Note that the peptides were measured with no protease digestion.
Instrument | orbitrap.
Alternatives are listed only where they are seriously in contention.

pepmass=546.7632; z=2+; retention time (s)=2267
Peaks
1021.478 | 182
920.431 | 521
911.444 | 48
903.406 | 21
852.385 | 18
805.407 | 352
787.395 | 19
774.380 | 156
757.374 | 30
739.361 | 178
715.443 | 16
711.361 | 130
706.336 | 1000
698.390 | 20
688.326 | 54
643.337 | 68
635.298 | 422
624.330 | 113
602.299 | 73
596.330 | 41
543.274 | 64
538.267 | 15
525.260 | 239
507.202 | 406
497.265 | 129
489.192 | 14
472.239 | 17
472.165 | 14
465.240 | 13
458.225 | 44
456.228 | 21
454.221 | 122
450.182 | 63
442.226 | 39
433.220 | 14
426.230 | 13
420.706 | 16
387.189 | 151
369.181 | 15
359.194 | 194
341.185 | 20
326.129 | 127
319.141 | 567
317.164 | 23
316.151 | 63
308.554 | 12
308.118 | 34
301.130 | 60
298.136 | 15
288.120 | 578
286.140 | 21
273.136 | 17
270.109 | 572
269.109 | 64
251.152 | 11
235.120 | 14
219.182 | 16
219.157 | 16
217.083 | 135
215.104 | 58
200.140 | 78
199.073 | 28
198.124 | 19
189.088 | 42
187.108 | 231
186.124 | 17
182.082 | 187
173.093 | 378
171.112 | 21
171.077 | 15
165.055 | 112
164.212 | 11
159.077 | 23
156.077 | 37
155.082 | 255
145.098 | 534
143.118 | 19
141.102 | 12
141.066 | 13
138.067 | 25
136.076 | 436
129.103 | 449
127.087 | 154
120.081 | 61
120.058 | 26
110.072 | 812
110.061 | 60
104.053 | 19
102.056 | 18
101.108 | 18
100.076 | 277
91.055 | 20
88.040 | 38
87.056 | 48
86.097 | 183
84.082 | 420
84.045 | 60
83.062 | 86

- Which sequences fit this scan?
  ATDVAKGMHY (high)

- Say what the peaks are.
  84.082	K-NH3 immonium
88.040	D immonium
101.108	K immonium
104.053	M immonium
110.072	H immonium
136.076	Y immonium
143.118	int. VA-CO
145.098	a2
155.082	b2-H2O
171.112	int. VA
173.093	b2
182.082	y1
186.124	int. KG
187.108	int. DV-CO
189.088	int. TD-CO
199.073	int. TD-H2O
200.140	int. AK
215.104	int. DV
217.083	int. TD
269.109	int. MH
270.109	b3-H2O
286.140	int. DVA
288.120	b3
301.130	y2-H2O
316.151	int. TDV
317.164	int. KGM
319.141	y2
326.129	int. GMH
359.194	a4
369.181	b4-H2O
387.189	b4
450.182	y3
454.221	int. KGMH
456.228	b9²⁺
458.225	b5
489.192	y4-H2O
507.202	y4
635.298	y5
643.337	b7
706.336	y6
774.380	b8
805.407	y7
903.406	y8-NH3
911.444	b9
920.431	y8
1021.478	y9

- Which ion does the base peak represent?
  m/z 706.336 is y6: the last 6 residues (AKGMHY), charge 1+.

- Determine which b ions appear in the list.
  b2, b3, b4, b5, b7, b8 and b9.